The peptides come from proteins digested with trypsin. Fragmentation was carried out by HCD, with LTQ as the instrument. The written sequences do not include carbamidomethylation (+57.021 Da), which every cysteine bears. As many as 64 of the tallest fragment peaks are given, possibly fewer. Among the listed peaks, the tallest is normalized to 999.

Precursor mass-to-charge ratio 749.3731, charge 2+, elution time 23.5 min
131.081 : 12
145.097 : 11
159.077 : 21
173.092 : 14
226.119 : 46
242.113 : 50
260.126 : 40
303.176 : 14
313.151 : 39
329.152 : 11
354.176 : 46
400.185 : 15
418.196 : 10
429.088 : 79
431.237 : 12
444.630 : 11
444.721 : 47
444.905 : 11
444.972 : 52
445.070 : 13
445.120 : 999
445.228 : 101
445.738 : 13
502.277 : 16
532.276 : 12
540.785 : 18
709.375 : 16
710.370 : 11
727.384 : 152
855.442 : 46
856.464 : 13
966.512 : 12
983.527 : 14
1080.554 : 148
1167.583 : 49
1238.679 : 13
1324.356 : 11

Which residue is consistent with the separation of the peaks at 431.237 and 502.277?
The separation is 71.040, consistent with alanine (A) at residue mass 71.037.

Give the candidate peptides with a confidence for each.
SATASPQQPQAQQR
Conf.: 0.99

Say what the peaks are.
303.176: y2
431.237: y3
502.277: y4
727.384: y6
855.442: y7
1080.554: y9
540.785: y9^2+
1167.583: y10
159.077: b2
260.126: b3
418.196: b5
710.370: y6-NH3
532.276: y9-NH3^2+
242.113: b3-H2O
313.151: b4-H2O
400.185: b5-H2O
131.081: a2
354.176: int(PQQ)

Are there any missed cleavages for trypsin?
No missed sites.

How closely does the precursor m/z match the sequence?
Error in ppm: -1.0 (calculated m/z 749.3739).

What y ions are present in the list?
y2, y3, y4, y6, y7, y9 and y10.

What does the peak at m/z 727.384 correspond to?
Ion y6 is the peak at m/z 727.384: the last 6 residues (PQAQQR), charge 1+.